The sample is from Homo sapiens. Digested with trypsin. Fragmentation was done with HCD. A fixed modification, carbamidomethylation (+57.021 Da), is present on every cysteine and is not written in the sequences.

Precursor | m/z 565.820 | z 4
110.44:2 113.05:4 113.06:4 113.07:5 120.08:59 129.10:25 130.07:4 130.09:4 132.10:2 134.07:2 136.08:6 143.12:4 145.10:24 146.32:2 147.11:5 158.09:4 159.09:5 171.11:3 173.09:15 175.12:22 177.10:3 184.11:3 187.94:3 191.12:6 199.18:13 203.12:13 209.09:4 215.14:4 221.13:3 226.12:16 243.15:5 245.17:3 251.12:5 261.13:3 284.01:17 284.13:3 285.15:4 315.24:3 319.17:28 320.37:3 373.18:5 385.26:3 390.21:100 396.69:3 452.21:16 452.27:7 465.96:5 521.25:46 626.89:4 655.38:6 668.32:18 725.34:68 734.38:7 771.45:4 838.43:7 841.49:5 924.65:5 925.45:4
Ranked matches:
1. TANKVTRPEKALILGFMAGSR [high, 99%]
Modified residues: none
Matched intensity: 64%
Bond coverage: 10 of 20
Organism: Homo sapiens
Precursor neutral mass: 2259.251 Da
Peak annotations:
110.44 2 ?
113.05 4 ?
113.06 4 ?
113.07 5 ?
120.08 59 imm. F
129.10 25 ?
130.07 4 ?
130.09 4 ?
132.10 2 ?
134.07 2 ?
136.08 6 ?
143.12 4 internal LG-CO
145.10 24 a2
146.32 2 ?
147.11 5 ?
158.09 4 y1-NH3
159.09 5 ?
171.11 3 internal LG
173.09 15 b2
175.12 22 y1
177.10 3 ?
184.11 3 ?
187.94 3 ?
191.12 6 ?
199.18 13 ?
203.12 13 ?
209.09 4 ?
215.14 4 ?
221.13 3 ?
226.12 16 ?
243.15 5 internal NK
245.17 3 ?
251.12 5 ?
261.13 3 y5++
284.01 17 ?
284.13 3 ?
285.15 4 ?
315.24 3 ?
319.17 28 y3
320.37 3 ?
373.18 5 y4-NH3
385.26 3 ?
390.21 100 y4
396.69 3 ?
452.21 16 ?
452.27 7 ?
465.96 5 ?
521.25 46 y5
626.89 4 ?
655.38 6 b12++
668.32 18 y6
725.34 68 y7
734.38 7 ?
771.45 4 b7
838.43 7 y8
841.49 5 ?
924.65 5 ?
925.45 4 ?